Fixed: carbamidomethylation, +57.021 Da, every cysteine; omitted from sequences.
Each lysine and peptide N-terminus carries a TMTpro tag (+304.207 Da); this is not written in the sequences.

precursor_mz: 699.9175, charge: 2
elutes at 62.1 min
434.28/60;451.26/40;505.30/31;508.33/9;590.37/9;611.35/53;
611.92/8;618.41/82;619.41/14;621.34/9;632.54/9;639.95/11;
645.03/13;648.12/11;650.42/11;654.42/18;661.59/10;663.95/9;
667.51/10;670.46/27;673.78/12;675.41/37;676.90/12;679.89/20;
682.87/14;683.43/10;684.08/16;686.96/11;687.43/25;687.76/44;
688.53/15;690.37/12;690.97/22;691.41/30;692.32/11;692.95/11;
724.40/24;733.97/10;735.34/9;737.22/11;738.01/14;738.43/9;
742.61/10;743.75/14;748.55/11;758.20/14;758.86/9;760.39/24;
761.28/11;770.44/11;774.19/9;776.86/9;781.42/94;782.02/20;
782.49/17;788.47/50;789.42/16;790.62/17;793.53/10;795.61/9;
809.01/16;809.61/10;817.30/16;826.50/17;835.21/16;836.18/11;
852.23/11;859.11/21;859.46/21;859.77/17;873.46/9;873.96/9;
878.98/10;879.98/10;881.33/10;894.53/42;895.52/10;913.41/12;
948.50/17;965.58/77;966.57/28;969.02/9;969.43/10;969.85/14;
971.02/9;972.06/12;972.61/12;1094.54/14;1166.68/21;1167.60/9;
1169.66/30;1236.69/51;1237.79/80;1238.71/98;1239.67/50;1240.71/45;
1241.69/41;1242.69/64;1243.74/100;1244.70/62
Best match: EALGLCK, near certain, 99%
Calculated monoisotopic mass: 1397.8198 Da; Precursor mass error: +0.5 ppm; Share of listed intensity explained: 31%; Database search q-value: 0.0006; Precursor neutral mass: 1397.820 Da; Order not shown by the fragments: none
Peak assignments: {"781.42": "y(4)", "618.41": "b(3)", "965.58": "y(6)", "434.28": "b(1)", "611.35": "y(2)", "788.47": "b(5)", "894.53": "y(5)", "451.26": "y(1)", "675.41": "b(4)", "505.30": "b(2)", "966.57": "y(6) M+1", "724.40": "y(3)", "690.97": "precursor-H2O 2+", "948.50": "b(6)", "789.42": "b(5) M+1", "619.41": "b(3) M+1", "770.44": "b(5)-H2O", "895.52": "y(5) M+1", "590.37": "a(3)"}

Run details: In terms of species, the sample is from Macaca mulatta. Seminal fluid proteins digested on S-Trap micro with trypsin, labelled with TMTpro 18-plex in two plexes with pooled references; 2D reversed-phase fractionation (20 fractions), 140-min LC, Orbitrap Fusion SPS-MS3. The sample: run type: fraction series; material: seminal fluid; mixed conditions: pre-THC, moderate THC, heavy THC and post-discontinuation samples plus pooled reference. Enzyme: trypsin. Spectra from Orbitrap Fusion. Low-resolution MS/MS; allow 0.5 m/z on fragment masses.